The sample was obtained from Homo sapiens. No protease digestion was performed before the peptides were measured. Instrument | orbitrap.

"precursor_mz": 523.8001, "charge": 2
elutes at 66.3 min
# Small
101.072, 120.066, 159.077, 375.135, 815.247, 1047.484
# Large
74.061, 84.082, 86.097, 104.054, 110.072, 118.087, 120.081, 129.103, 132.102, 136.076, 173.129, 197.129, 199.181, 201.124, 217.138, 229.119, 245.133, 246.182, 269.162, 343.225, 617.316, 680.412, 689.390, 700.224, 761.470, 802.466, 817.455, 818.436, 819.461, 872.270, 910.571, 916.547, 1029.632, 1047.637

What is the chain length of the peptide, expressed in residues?
9 residues.

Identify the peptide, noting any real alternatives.
- MLLDTVQKV 99%

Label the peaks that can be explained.
86.097 L/I immonium, 217.138 a2+, 802.466 y7+, 104.054 M immonium, 245.133 b2+, 689.390 y6+, 84.082 K-NH3 immonium, 74.061 T immonium, 246.182 y2+, 118.087 y1+, 101.072 Q immonium

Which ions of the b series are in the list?
b2.